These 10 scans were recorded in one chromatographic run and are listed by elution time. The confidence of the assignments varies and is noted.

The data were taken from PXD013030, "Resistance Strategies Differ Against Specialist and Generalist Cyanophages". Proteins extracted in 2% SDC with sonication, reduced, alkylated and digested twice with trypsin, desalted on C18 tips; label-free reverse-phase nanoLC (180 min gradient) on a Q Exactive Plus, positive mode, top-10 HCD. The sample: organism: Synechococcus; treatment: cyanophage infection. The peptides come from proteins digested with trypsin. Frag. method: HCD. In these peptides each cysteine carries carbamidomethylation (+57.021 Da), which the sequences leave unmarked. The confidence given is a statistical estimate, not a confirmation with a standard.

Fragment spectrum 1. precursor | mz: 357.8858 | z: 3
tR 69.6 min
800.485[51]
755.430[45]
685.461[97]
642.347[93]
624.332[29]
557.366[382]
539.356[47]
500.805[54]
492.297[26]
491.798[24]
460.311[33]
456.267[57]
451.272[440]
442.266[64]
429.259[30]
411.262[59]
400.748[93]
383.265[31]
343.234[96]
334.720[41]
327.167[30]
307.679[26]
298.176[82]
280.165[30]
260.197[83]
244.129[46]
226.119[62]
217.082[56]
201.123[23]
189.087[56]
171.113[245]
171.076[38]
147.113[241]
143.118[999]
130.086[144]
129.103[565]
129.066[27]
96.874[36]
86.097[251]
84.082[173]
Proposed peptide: AVTDKPSIIK, probability 0.99
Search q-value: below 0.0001
Measured neutral mass: 1070.636 Da
Annotation: 84.082 is imm(K-NH3), 86.097 is imm(L/I), 129.103 is y1-H2O, 130.086 is y1-NH3, 143.118 is a2, 147.113 is y1, 171.113 is b2, 189.087 is int(TD-CO), 201.123 is int(VT), 217.082 is int(TD), 244.129 is int(DK), 260.197 is y2, 280.165 is int(PSI-H2O), 298.176 is int(PSI), 334.720 is y6-NH3²⁺, 343.234 is y6²⁺, 400.748 is y7²⁺, 411.262 is int(PSII), 442.266 is y8-H2O²⁺, 451.272 is y8²⁺, 460.311 is y4, 491.798 is y9-H2O²⁺, 492.297 is y9-NH3²⁺, 500.805 is y9²⁺, 539.356 is y5-H2O, 557.366 is y5, 685.461 is y6, 800.485 is y7

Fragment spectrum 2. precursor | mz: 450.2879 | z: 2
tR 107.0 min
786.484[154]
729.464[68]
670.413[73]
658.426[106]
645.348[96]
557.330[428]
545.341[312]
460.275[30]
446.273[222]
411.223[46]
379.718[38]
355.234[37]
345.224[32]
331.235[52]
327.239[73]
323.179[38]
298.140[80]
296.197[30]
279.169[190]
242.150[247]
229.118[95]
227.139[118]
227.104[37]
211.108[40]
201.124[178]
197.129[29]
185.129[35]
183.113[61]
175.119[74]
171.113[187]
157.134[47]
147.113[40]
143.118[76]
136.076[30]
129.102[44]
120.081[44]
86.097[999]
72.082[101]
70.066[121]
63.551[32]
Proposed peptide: LGALVTVAR, probability 0.99
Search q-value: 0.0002
Measured neutral mass: 898.561 Da
Annotation: 72.082 is imm(V), 86.097 is imm(L/I), 143.118 is a2, 157.134 is int(AL-CO), 171.113 is b2, 175.119 is y1, 183.113 is int(VT-H2O), 185.129 is int(AL), 201.124 is int(VT), 242.150 is b3, 327.239 is a4, 345.224 is y3, 355.234 is b4, 446.273 is y4, 545.341 is y5, 658.426 is y6, 729.464 is y7, 786.484 is y8
Probably co-isolated: EVIPEALK, charge 2, m/z 449.77; its peaks: 147.113 is y1, 229.118 is b2, 331.235 is y3, 460.275 is y4, 557.330 is y5, 670.413 is y6

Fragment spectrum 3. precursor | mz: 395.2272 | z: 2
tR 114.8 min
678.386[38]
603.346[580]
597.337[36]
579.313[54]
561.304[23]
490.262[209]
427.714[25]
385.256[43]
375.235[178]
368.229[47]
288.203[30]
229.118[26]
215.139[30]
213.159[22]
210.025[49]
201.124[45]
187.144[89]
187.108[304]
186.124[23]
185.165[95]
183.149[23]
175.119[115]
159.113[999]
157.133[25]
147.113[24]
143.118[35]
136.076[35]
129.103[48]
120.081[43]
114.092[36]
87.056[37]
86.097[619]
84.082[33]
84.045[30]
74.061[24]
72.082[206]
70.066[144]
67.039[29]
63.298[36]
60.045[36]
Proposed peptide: SVLDSLR, probability 0.99
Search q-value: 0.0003
Measured neutral mass: 788.440 Da
Annotation: 60.045 is a1, 72.082 is imm(V), 86.097 is imm(L/I), 159.113 is a2, 175.119 is y1, 185.165 is int(VL-CO), 187.108 is b2, 201.124 is int(SL), 213.159 is int(VL), 229.118 is int(LD), 288.203 is y2, 375.235 is y3, 490.262 is y4, 603.346 is y5

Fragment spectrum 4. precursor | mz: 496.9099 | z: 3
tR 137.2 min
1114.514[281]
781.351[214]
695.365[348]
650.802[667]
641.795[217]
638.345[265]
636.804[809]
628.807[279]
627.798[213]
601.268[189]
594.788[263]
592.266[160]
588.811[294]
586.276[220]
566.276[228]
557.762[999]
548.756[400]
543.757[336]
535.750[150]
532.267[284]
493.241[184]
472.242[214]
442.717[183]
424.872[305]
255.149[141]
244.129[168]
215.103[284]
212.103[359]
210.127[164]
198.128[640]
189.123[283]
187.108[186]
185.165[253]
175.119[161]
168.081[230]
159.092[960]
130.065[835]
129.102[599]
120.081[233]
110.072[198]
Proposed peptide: VDKEGAFHTEWLG, probability 0.99
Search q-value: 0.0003
Measured neutral mass: 1487.708 Da
Annotation: 110.072 is imm(H), 120.081 is imm(F), 159.092 is imm(W), 187.108 is a2, 189.123 is y2, 215.103 is b2, 244.129 is int(DK), 442.717 is b8²⁺, 472.242 is b4, 493.241 is b9²⁺, 548.756 is b10-H2O²⁺, 557.762 is b10²⁺, 628.807 is y11-H2O²⁺, 641.795 is b11-H2O²⁺, 650.802 is b11²⁺, 1114.514 is b10

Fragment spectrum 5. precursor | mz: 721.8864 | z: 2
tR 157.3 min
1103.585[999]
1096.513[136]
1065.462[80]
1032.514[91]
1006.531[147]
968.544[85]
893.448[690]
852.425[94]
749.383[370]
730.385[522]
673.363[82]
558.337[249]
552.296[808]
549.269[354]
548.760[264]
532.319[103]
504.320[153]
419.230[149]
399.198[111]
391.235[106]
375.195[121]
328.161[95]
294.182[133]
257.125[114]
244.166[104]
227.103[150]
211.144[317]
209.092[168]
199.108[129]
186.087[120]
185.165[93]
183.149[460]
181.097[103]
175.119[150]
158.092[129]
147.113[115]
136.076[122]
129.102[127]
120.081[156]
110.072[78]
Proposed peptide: EPIPLYGDGLNVR, probability 0.99
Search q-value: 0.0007
Measured neutral mass: 1441.758 Da
Annotation: 136.076 is imm(Y), 158.092 is y1-NH3, 175.119 is y1, 183.149 is int(PI-CO), 199.108 is a2, 209.092 is b2-H2O, 211.144 is int(PI), 227.103 is b2, 419.230 is b4-H2O, 532.319 is b5-H2O, 552.296 is y10²⁺, 558.337 is y5, 673.363 is y6, 730.385 is y7, 893.448 is y8, 1006.531 is y9, 1103.585 is y10

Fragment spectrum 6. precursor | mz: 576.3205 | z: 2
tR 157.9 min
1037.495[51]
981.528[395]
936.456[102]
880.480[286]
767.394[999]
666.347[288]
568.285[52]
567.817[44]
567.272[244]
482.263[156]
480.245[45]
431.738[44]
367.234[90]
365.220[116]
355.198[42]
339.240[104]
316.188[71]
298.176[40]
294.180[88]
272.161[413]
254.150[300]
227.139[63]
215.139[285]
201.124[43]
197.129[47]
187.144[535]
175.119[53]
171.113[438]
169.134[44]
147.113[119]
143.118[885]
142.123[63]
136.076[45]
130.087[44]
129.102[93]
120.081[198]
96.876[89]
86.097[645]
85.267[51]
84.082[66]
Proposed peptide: GITLTVSDAFK, probability 0.99
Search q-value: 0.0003
Measured neutral mass: 1150.626 Da
Annotation: 84.082 is imm(K-NH3), 86.097 is imm(L/I), 120.081 is imm(F), 129.102 is y1-H2O, 130.087 is y1-NH3, 143.118 is a2, 147.113 is y1, 171.113 is b2, 187.144 is int(IT-CO), 197.129 is int(IT-H2O), 201.124 is int(TV), 215.139 is int(IT), 254.150 is b3-H2O, 272.161 is b3, 294.180 is y2, 298.176 is int(TLT-H2O), 316.188 is int(TLT), 365.220 is y3, 367.234 is b4-H2O, 431.738 is y8-H2O²⁺, 480.245 is y4, 482.263 is y9-H2O²⁺, 567.272 is y5, 666.347 is y6, 767.394 is y7, 880.480 is y8, 981.528 is y9

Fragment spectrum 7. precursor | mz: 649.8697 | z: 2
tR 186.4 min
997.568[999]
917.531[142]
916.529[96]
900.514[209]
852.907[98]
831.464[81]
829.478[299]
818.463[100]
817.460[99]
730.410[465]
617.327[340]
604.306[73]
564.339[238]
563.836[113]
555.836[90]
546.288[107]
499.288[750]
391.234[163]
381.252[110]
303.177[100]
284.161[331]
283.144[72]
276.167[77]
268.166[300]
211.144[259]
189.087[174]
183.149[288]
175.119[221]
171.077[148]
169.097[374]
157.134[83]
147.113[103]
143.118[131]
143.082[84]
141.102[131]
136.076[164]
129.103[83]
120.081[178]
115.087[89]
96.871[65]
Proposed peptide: STLPAVLAEIER, probability 0.99
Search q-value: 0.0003
Measured neutral mass: 1297.725 Da
Annotation: 141.102 is int(PA-CO), 169.097 is int(PA), 171.077 is b2-H2O, 175.119 is y1, 183.149 is int(LP-CO), 189.087 is b2, 211.144 is int(LP), 268.166 is int(PAV), 284.161 is b3-H2O, 381.252 is int(LPAV), 499.288 is y9²⁺, 546.288 is y4, 617.327 is y5, 730.410 is y6, 829.478 is y7, 900.514 is y8, 997.568 is y9

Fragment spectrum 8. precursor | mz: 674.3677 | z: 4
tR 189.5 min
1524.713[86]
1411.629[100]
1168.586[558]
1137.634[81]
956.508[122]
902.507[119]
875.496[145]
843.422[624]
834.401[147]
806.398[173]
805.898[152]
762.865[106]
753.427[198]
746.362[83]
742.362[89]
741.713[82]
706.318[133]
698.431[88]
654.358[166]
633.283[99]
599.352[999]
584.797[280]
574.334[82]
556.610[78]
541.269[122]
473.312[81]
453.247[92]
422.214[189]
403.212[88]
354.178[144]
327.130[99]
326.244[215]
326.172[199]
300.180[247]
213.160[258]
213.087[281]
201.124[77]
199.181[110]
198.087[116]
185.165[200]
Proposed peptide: LVLFPGLSADSAEKEPGGDLVPANAVK, probability 0.60; else other, probability 0.40
Measured neutral mass: 2693.442 Da
Annotation: 185.165 is a2, 213.160 is b2, 300.180 is y6²⁺, 326.244 is b3, 327.130 is int(PGGD), 354.178 is int(PANA), 453.247 is int(PANAV), 473.312 is b4, 599.352 is y6, 1137.634 is y12
Probably co-isolated: AAAAGAAGLVVPDLPLEEAER, charge 3, m/z 674.03; its peaks: 633.283 is y5, 654.358 is b9, 753.427 is b10, 843.422 is y7, 956.508 is y8, 1168.586 is y10

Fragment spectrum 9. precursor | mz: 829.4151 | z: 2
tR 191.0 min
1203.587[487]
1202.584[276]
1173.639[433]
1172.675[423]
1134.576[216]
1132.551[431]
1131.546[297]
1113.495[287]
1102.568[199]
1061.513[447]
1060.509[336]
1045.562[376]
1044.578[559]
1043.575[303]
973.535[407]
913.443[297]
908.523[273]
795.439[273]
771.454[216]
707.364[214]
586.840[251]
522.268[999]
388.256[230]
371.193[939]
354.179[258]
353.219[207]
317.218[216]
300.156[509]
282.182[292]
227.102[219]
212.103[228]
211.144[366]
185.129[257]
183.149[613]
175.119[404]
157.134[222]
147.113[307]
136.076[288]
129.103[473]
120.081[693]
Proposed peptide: NPAAMAEAMGQAVIAGR, probability 0.90
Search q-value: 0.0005
Measured neutral mass: 1656.816 Da
Annotation: 175.119 is y1, 212.103 is b2, 354.179 is b4, 771.454 is y8, 973.535 is y10, 1102.568 is y11
Probably co-isolated: ALDAIKAEAAEAIAGLK, charge 2, m/z 827.97; its peaks: 147.113 is y1, 185.129 is b2, 300.156 is b3, 317.218 is y3, 371.193 is b4, 388.256 is y4, 1043.575 is y11

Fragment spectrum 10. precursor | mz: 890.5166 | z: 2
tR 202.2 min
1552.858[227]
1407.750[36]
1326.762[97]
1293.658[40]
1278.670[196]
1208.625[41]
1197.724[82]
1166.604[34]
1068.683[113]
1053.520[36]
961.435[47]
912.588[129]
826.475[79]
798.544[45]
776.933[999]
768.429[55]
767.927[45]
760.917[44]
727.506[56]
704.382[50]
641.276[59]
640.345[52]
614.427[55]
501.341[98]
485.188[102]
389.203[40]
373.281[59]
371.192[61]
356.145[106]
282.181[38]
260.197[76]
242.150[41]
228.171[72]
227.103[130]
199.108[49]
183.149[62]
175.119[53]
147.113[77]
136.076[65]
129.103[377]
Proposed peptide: KVPEEEGVNALIQLIK, probability 0.99
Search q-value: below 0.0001
Measured neutral mass: 1779.019 Da
Annotation: 129.103 is y1-H2O, 147.113 is y1, 199.108 is int(PE-CO), 227.103 is int(PE), 228.171 is b2, 242.150 is int(IQ), 260.197 is y2, 356.145 is int(PEE), 373.281 is y3, 485.188 is int(PEEE), 501.341 is y4, 614.427 is y5, 640.345 is b12²⁺, 641.276 is int(PEEEGV), 704.382 is b13²⁺, 727.506 is y6, 760.917 is b14²⁺, 767.927 is y14-H2O²⁺, 768.429 is y14-H2O²⁺ 13C, 776.933 is y14²⁺, 798.544 is y7, 826.475 is y15²⁺, 912.588 is y8, 1053.520 is b10, 1068.683 is y10, 1166.604 is b11, 1197.724 is y11, 1326.762 is y12, 1407.750 is b13, 1552.858 is y14